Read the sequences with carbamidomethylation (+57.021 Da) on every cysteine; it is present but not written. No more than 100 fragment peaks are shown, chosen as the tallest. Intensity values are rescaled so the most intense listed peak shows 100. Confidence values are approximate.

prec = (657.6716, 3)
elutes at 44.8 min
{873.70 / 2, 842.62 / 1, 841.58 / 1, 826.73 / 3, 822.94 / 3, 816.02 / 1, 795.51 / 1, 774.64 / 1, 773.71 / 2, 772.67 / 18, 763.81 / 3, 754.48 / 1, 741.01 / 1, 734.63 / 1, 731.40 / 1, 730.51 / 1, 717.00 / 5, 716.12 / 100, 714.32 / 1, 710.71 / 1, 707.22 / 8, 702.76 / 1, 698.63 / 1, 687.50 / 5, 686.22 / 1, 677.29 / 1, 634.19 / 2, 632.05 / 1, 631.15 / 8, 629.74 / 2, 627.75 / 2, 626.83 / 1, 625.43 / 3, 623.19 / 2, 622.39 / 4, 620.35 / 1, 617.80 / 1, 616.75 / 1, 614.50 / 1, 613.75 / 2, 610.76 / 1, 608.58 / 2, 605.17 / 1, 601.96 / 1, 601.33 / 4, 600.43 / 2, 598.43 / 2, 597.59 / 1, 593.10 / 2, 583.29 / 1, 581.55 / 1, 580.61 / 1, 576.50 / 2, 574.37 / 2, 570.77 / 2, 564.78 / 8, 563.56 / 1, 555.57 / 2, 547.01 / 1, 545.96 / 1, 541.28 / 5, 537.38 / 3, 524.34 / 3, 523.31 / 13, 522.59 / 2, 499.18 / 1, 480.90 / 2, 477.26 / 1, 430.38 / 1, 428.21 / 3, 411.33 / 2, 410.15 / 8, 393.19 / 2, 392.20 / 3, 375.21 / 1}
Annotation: y9^2 (537.38) | y10^2 +Q (601.33) | y12^2 +AT (687.50) | y13^2 +G (716.12) | y14^2 +L (772.67) | y15^2 +T (822.94) | b4 (428.21) | b5 +L (541.28) | b6 +G (598.43) | b4-18 (410.15) | b5-18 (523.31) | b4-18 13C (411.33)
ID: (-17.03)-QNTTLGATQLTERPACVK
Conf.: 99%
Modified residues: cyclisation to pyroglutamate on the N-terminus | Chemical formula: C82H139N25O29S | Precursor error: +1.9 ppm | Backbone bonds with an ion: 6 of 17 | Protein: Phosphatidylinositol 4-kinase alpha (Pi4ka, E9Q3L2) | Location: 1119-1136 | Organism: Mus musculus | Observed mass: 1969.993 Da

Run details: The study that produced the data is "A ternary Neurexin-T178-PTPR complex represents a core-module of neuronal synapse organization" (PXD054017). Organisms in this study: Mus musculus and Rattus norvegicus. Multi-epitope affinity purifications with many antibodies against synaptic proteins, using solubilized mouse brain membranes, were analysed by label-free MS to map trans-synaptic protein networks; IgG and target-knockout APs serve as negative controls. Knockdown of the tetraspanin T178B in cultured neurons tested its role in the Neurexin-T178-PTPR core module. Recorded for this sample: material: brain membrane fraction; treatment: affinity purification with anti-CAC1E; method: Orbitrap Elite, CID top10. Proteins were digested with trypsin. Fragmentation = CID. Fragment tolerance: 0.5 m/z.